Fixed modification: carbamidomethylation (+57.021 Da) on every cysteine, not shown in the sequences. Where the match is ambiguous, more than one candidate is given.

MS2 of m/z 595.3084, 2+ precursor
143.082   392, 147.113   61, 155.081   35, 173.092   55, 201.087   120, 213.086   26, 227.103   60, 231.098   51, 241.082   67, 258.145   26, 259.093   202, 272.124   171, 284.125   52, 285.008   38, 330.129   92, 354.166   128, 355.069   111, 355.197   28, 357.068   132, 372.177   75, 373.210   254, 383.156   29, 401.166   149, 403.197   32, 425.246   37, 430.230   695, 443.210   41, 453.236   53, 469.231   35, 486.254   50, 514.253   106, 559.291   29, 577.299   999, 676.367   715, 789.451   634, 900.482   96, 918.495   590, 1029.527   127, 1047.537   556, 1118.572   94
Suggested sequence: AAEELVFGPEK 0.99
Monoisotopic mass: 1188.6027 Da
Bonds covered: 9 of 10
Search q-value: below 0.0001
Observed mass: 1188.602 Da
Residues whose order the peaks leave open: P9-E10
Peak annotations:
143.082   392 = b2, 147.113   61 = y1, 155.081   35 = int GP, 173.092   55 = int AE-CO, 201.087   120 = int AE, 213.086   26 = ?, 227.103   60 = int PE, 231.098   51 = int EE-CO, 241.082   67 = int EE-H2O, 258.145   26 = y2-H2O, 259.093   202 = int EE, 272.124   171 = b3, 284.125   52 = int GPE, 285.008   38 = ?, 330.129   92 = int AEE, 354.166   128 = int EEL-H2O, 355.069   111 = ?, 355.197   28 = y3-H2O, 357.068   132 = ?, 372.177   75 = int EEL, 373.210   254 = y3, 383.156   29 = b4-H2O, 401.166   149 = b4, 403.197   32 = ?, 425.246   37 = ?, 430.230   695 = y4, 443.210   41 = ?, 453.236   53 = ?, 469.231   35 = ?, 486.254   50 = a5, 514.253   106 = b5, 559.291   29 = y5-H2O, 577.299   999 = y5, 676.367   715 = y6, 789.451   634 = y7, 900.482   96 = y8-H2O, 918.495   590 = y8, 1029.527   127 = y9-H2O, 1047.537   556 = y9, 1118.572   94 = y10

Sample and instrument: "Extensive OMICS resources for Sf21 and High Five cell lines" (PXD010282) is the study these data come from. Species listed for the study: Spodoptera frugiperda and Trichoplusia ni. Sample details: strain: High Five; material: cells; extract: tryptic peptides, high pH reversed-phase prefractionated; method: MaxQuant Andromeda peak list, HCD FTMS. Proteolysis was carried out with trypsin. Multiply charged fragments may be listed at their singly charged m/z, since the data were charge-deconvoluted.